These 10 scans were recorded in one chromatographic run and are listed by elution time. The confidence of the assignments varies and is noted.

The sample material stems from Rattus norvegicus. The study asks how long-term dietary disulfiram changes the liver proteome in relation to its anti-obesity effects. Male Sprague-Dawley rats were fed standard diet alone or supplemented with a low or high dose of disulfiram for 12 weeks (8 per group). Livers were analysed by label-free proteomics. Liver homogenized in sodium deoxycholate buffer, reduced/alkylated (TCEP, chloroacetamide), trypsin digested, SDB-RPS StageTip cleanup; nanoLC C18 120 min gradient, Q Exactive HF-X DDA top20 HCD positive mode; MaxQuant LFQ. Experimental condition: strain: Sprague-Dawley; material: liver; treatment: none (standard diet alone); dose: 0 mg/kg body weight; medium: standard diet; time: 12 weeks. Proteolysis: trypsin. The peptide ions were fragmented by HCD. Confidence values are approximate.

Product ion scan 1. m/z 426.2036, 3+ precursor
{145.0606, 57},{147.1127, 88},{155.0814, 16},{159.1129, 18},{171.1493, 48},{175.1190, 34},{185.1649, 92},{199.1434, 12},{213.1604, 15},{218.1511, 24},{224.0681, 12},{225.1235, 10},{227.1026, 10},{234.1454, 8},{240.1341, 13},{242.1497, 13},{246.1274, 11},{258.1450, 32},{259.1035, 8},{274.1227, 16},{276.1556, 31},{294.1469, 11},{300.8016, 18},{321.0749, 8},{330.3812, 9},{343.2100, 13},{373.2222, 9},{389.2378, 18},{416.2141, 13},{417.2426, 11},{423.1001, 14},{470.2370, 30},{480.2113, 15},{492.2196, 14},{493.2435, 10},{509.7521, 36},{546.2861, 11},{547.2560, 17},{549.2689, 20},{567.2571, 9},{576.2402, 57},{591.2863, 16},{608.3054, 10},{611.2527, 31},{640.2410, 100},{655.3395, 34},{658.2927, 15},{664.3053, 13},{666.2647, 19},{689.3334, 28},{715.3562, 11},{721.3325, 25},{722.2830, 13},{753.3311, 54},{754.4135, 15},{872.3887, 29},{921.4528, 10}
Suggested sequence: SGNPTRN[+0.9840]C[+57.0215]LEK
Chance of being right: 98%
Annotated peaks:
y1+	147.1127
y2+	276.1556
y3+	389.2378
y4+	549.2689
y7+	921.4528
y8++	509.7521
b2+	145.0606
b3+	259.1035
y2-H2O+	258.1450
b9-H2O++	492.2196
int. PTRN[+0.9840]	470.2370

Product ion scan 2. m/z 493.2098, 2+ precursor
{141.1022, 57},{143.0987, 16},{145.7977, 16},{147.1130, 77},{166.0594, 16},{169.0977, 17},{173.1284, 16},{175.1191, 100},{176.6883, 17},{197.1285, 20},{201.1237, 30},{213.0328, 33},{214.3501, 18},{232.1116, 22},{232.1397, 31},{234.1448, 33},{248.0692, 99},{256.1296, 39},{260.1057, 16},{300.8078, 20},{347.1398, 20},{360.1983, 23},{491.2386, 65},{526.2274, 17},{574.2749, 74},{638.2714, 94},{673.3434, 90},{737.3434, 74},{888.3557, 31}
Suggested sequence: SC[+57.0215]VM[+15.9949]MQGR selected as M+1
Chance of being right: 95%
Annotated peaks:
y1+	175.1191
y2+	232.1397
y3+	360.1983
y4+	491.2386
y5+	638.2714
y6+	737.3434
b2+	248.0692
b3+	347.1398
y5-CH4SO+	574.2749
y6-CH4SO+	673.3434
int. C[+57.0215]V-CO	232.1116
int. C[+57.0215]V	260.1057

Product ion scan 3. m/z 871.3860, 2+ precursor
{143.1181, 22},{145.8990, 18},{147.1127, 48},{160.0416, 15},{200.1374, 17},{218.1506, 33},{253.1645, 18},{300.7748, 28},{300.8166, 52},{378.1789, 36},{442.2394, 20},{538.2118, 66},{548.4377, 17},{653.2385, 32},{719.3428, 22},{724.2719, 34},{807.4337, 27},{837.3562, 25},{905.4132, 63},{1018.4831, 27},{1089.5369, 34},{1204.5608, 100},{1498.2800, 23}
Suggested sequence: [+57.0215]-LRDNYGELADC[+57.0215]C[+57.0215]AK
Chance of being right: 60%
Next best: LRD[+57.0215]NYGELADC[+57.0215]C[+57.0215]AK [10%]
Annotated peaks (first sequence):
y1+	147.1127
y2+	218.1506
y3+	378.1789
y4+	538.2118
y5+	653.2385
y6+	724.2719
y7+	837.3562
b3+	442.2394
b5+	719.3428
b7+	905.4132
b8+	1018.4831
b9+	1089.5369
b10+	1204.5608
y2-H2O+	200.1374
a1+	143.1181

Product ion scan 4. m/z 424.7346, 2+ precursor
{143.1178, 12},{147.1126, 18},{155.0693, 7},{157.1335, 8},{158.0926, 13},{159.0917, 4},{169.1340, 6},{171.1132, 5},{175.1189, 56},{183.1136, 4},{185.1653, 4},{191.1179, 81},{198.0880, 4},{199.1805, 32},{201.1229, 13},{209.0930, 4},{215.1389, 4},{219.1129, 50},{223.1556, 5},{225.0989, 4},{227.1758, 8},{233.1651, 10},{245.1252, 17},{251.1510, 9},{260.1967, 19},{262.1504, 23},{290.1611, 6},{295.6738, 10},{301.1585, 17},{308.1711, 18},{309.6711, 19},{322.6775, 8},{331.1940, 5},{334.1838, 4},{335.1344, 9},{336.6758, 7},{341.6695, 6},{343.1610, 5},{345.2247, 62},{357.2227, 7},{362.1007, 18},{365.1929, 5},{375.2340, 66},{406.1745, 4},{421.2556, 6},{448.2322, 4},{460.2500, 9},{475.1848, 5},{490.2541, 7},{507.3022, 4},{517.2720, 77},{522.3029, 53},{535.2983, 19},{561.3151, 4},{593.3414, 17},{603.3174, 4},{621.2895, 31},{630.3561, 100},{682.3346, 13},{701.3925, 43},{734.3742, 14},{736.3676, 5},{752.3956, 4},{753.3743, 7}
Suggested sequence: FALGN[+0.9840]GLR
Chance of being right: 99%
Annotated peaks:
y1+	175.1189
y3+	345.2247
y4+	460.2500
y5+	517.2720
y6+	630.3561
y7+	701.3925
b2+	219.1129
y1-NH3+	158.0926
a2+	191.1179
int. LG-CO	143.1178
int. LG	171.1132
int. LGN[+0.9840]G	343.1610

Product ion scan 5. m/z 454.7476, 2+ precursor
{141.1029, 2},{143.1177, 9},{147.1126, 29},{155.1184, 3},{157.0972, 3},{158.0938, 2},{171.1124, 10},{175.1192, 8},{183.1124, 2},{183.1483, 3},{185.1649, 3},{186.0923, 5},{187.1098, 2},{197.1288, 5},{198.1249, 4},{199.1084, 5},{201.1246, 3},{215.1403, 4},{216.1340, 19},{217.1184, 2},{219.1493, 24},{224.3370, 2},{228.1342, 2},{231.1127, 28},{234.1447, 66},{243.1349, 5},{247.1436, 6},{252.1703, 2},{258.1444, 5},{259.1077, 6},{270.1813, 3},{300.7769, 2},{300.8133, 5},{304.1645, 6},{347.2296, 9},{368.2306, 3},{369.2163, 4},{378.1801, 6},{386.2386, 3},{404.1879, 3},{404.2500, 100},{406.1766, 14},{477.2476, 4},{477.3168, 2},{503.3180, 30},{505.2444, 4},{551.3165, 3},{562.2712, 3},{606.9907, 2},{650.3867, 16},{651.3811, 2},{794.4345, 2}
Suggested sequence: [-18.0106]-EFFVGLSK
Chance of being right: 75%
Annotated peaks:
y1+	147.1126
y2+	234.1447
y3+	347.2296
y4+	404.2500
y5+	503.3180
y6+	650.3867
b2+	259.1077
b3+	406.1766
b4+	505.2444
b5+	562.2712
y2-H2O+	216.1340
y2-NH3+	217.1184
y4-H2O+	386.2386
a2+	231.1127
a3+	378.1801
a4+	477.2476
int. GL-CO	143.1177
int. VG	157.0972
int. GL	171.1124
int. LS-H2O	183.1124
int. LS	201.1246
int. FV-CO	219.1493
int. FV	247.1436
int. GLS	258.1444
int. VGL	270.1813
int. FVG	304.1645

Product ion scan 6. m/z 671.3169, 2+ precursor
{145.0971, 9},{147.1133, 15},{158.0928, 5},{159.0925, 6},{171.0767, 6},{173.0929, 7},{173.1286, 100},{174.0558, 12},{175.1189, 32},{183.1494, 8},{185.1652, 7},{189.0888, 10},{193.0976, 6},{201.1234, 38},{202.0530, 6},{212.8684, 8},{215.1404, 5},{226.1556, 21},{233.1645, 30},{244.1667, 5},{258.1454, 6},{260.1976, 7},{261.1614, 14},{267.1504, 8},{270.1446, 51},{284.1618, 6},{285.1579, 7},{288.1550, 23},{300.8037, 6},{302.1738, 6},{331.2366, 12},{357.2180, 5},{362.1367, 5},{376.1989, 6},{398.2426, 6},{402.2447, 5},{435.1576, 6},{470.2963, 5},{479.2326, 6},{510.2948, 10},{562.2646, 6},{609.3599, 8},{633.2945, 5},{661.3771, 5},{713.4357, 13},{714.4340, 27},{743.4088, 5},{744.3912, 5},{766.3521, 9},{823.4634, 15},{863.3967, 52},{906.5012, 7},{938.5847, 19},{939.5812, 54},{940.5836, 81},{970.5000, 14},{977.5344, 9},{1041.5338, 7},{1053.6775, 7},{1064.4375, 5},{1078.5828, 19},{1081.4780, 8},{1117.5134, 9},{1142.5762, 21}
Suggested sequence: FLW[+31.9898]PGFGENSR
Chance of being right: 90%
Annotated peaks:
y1+	175.1189
y3+	376.1989
y5+	562.2646
y7+	766.3521
y8+	863.3967
y9+	1081.4780
b2+	261.1614
b3+	479.2326
b5+	633.2945
y1-NH3+	158.0928
y9-NH3+	1064.4375
a2+	233.1645
imm(W)	159.0925

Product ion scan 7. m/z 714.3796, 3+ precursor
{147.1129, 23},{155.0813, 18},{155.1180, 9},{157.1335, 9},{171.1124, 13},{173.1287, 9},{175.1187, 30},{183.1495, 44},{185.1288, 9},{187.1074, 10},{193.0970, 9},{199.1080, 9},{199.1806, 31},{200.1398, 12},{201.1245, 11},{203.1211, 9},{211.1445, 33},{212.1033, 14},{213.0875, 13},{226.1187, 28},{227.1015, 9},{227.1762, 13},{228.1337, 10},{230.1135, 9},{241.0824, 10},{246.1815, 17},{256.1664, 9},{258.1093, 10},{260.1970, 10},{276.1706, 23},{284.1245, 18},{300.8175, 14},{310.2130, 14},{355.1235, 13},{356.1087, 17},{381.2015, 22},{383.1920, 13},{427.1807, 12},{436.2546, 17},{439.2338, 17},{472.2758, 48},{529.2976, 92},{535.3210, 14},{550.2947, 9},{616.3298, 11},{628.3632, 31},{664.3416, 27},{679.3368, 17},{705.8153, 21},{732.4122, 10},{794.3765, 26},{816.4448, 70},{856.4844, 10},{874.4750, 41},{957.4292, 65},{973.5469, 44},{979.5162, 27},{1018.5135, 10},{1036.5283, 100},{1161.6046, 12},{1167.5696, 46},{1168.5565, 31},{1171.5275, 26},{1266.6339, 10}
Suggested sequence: FKYPGAPIVMGYTSVGPEVK selected as M+1
Chance of being right: 99%
Annotated peaks:
y1+	147.1129
y2+	246.1815
y4+	472.2758
y5+	529.2976
y6+	628.3632
y8+	816.4448
y9+	979.5162
y10+	1036.5283
y11+	1167.5696
y12+	1266.6339
b2+	276.1706
b3+	439.2338
b6+	664.3416
b7++	381.2015
b8+	874.4750
b9+	973.5469
b11+	1161.6046
y10-H2O+	1018.5135
int. PG	155.0813
int. PI-CO	183.1495
int. SV	187.1074
int. PE-CO	199.1080
int. PI	211.1445
int. PGA	226.1187
int. PE	227.1015
int. GPE	284.1245
int. PIV	310.2130
int. VGPE	383.1920
int. PGAPI	436.2546
int. PGAPIV	535.3210

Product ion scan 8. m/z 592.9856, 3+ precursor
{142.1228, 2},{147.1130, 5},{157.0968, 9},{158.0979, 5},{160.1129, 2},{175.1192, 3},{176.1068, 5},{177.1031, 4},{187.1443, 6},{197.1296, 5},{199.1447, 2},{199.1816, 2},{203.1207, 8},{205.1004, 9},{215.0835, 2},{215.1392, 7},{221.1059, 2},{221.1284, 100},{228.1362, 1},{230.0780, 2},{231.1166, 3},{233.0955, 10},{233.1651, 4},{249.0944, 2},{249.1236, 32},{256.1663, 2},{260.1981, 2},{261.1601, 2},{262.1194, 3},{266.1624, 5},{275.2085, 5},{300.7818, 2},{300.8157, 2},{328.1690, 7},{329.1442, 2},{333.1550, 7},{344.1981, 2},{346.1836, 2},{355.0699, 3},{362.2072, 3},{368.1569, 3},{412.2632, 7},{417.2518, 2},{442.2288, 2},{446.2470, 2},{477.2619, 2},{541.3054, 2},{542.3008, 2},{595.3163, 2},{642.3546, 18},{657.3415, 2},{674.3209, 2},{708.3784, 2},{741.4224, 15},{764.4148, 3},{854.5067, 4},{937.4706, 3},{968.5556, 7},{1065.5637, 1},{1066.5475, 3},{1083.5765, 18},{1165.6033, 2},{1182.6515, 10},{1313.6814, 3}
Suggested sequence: TFLTMVDNLVTEHKK selected as M+1
Chance of being right: 99%
Annotated peaks:
y1+	147.1130
y2+	275.2085
y3+	412.2632
y4+	541.3054
y5+	642.3546
y6+	741.4224
y7+	854.5067
y8+	968.5556
y9+	1083.5765
y9++	542.3008
y10+	1182.6515
y11+	1313.6814
y11++	657.3415
y13++	764.4148
b2+	249.1236
b3+	362.2072
y9-H2O+	1065.5637
y9-NH3+	1066.5475
y10-NH3+	1165.6033
b2-H2O+	231.1166
b3-H2O+	344.1981
a2+	221.1284
int. LT-CO	187.1443
int. LT-H2O	197.1296
int. TM-CO	205.1004
int. TM-H2O	215.0835
int. LT	215.1392
int. NL	228.1362
int. DN	230.0780
int. TM	233.0955
int. FL-CO	233.1651
int. FL	261.1601
int. HK	266.1624
int. VDN	329.1442
int. TEH	368.1569
int. VDNL	442.2288

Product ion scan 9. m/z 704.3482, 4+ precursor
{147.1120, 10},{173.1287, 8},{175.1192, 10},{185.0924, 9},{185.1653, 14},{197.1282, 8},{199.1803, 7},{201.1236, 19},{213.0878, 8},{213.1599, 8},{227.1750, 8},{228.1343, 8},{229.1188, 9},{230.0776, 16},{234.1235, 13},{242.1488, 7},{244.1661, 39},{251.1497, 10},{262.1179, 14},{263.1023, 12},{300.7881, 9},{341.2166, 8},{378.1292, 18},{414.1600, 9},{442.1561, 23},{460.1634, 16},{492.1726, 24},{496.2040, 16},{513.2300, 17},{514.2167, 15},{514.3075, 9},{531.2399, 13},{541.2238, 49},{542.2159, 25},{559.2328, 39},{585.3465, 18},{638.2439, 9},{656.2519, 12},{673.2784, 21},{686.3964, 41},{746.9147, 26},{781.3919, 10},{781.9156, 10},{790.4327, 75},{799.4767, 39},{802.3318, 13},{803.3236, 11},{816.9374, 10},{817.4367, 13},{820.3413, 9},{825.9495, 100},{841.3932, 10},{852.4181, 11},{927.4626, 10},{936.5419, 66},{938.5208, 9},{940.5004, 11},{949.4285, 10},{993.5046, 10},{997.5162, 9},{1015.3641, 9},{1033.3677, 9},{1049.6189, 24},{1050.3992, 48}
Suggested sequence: ETDNVNFDDIASSENLLHLTANRPK selected as M+1
Chance of being right: 98%
Annotated peaks:
y1+	147.1120
y2+	244.1661
y4+	514.3075
y5+	585.3465
y6+	686.3964
y7+	799.4767
y8+	936.5419
y9+	1049.6189
y13++	746.9147
y14++	790.4327
y15++	825.9495
y18++	997.5162
b4+	460.1634
b5+	559.2328
b6+	673.2784
b7+	820.3413
b9+	1050.3992
y14-NH3++	781.9156
y15-H2O++	816.9374
y15-NH3++	817.4367
b2-H2O+	213.0878
b4-H2O+	442.1561
b5-H2O+	541.2238
b5-NH3+	542.2159
b6-NH3+	656.2519
b7-H2O+	802.3318
b7-NH3+	803.3236
b9-NH3+	1033.3677
a5+	531.2399
int. LL-CO	199.1803
int. DI-CO	201.1236
int. LL	227.1750
int. NL	228.1343
int. DI	229.1188
int. DN	230.0776
int. NF-CO	234.1235
int. LH	251.1497
int. NF	262.1179
int. FD	263.1023
int. NLL	341.2166
int. FDD	378.1292
int. NFDD	492.1726

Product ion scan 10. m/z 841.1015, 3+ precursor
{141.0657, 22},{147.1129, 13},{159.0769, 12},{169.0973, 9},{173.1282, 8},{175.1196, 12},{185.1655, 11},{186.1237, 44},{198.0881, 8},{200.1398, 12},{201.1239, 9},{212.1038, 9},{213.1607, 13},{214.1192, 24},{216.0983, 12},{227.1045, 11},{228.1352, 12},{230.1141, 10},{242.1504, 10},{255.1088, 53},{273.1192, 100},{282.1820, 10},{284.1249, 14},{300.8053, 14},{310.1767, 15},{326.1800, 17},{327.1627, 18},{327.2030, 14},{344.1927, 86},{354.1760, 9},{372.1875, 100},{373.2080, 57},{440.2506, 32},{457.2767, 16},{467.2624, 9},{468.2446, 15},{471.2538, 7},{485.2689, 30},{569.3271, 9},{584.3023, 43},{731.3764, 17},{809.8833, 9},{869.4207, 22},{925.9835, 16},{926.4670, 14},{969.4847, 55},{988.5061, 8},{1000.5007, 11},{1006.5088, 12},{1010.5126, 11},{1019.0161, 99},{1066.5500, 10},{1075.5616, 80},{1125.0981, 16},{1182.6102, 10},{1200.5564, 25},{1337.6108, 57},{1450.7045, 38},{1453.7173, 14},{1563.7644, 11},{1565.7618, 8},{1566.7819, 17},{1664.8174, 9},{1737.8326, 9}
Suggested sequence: GTNVIVSLSSILHD[-18.0106]DKEFPNPEK
Chance of being right: 45%
Next best: GTNVIVSLSSILHDD[-18.0106]KEFPNPEK [45%]
Annotated peaks (first sequence):
y1+	147.1129
y3+	373.2080
y5+	584.3023
y6+	731.3764
y8+	988.5061
y10+	1200.5564
y11+	1337.6108
y12+	1450.7045
y13+	1563.7644
y15+	1737.8326
y15++	869.4207
y16++	925.9835
y18++	1019.0161
y19++	1075.5616
y20++	1125.0981
b2+	159.0769
b3+	273.1192
b4+	372.1875
b5+	485.2689
b18++	969.4847
y18-NH3++	1010.5126
b2-H2O+	141.0657
b3-H2O+	255.1088
b4-H2O+	354.1760
b5-H2O+	467.2624
b5-NH3+	468.2446
b20-NH3++	1066.5500
a4+	344.1927
a5+	457.2767
int. SL-CO	173.1282
int. VI-CO	185.1655
int. NV-CO	186.1237
int. TN-H2O	198.0881
int. SL	201.1239
int. PN	212.1038
int. VI	213.1607
int. NV	214.1192
int. TN	216.0983
int. PE	227.1045
int. NVI	327.2030